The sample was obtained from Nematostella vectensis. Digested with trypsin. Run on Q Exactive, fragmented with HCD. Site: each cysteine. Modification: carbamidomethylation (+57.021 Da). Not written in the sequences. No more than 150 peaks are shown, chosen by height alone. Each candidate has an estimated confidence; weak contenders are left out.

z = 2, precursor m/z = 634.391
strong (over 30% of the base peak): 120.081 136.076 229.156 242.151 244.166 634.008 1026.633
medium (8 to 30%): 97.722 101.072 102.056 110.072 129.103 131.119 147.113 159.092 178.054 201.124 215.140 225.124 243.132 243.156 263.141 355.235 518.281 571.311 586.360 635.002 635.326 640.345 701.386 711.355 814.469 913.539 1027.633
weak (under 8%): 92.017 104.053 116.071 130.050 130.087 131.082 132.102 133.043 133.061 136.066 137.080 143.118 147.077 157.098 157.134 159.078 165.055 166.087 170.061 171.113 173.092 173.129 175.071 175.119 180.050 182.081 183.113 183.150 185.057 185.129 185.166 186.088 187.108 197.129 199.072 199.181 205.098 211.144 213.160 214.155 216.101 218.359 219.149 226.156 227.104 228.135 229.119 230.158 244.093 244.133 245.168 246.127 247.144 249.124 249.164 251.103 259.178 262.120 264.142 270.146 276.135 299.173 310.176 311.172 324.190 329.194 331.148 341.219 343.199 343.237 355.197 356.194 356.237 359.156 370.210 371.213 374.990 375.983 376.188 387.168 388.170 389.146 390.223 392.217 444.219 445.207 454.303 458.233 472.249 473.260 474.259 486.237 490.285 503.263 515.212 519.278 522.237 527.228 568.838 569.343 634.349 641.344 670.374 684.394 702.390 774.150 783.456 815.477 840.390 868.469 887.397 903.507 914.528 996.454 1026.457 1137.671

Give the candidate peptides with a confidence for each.
#1 IQLVLDSGVVPK (confidence 0.99)

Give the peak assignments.
- y1 +K, 147.113
- y2 +P, 244.166
- y3 +V, 343.237
- y6 +SGV, 586.360
- y7 +D, 701.386
- y8 +L, 814.469
- y9 +V, 913.539
- b2 +IQ, 242.151
- b3 +L, 355.235
- b4 +V, 454.303
- y1-H2O, 129.103
- y1-NH3, 130.087
- y2-H2O, 226.156
- y11-H2O^2, 568.838
- b2-NH3, 225.124
- a2, 214.155
- int QLV, 341.219
- int SGVV, 343.199
- int DSGV, 359.156
- Imm-Q, 101.072
- b2 13C, 243.156
- y2 13C, 245.168
- b3 13C, 356.237
- y11-H2O^2 13C, 569.343
- y7 13C, 702.390
- y8 13C, 815.477